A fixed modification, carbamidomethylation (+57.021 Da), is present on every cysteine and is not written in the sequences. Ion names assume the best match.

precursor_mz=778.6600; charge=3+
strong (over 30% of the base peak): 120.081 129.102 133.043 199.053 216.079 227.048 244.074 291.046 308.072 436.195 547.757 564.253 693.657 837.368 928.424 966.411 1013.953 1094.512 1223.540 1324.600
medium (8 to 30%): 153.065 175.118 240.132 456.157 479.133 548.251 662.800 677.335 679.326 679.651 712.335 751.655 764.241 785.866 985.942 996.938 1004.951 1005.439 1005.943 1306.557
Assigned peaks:
- 120.081: F immonium
- 133.043: a1
- 175.118: y1
- 244.074: b2-CH4SO
- 308.072: b2
- 436.195: y3
- 479.133: b4
- 547.757: y8++
- 564.253: y4
- 662.800: y10++
- 677.335: y5
- 712.335: y11++
- 764.241: b7
- 785.866: y12++
- 837.368: y6
- 928.424: y15++
- 966.411: y7
- 1004.951: y17-H2O++
- 1005.439: y17-NH3++
- 1005.943: y17-NH3++ 13C
- 1013.953: y17++
- 1094.512: y8
- 1223.540: y9
- 1324.600: y10
Candidate peptides:
* CM(+15.99)GNGNNFVTEKECLQTCR - 0.99
Modified residues: oxidation on M2
Elemental formula: C91H148N30O34S4
Mass error: -3.2 ppm
Explained intensity: 67%
Bonds covered: 13 of 18
Protein: Protein AMBP (AMBP, P02760)
Species: Homo sapiens
Neutral mass: 2332.958 Da
Residues whose order the peaks leave open: C1-M2, G3-N4, G5-N7, T17-C18

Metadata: The analysed material came from Homo sapiens. Sample details: material: urine; clinical group: healthy; extract: protein fraction (ultrafiltration retentate, digested); fraction: fraction 6; method: LC-MS/MS, Q Exactive. Fragmented by HCD.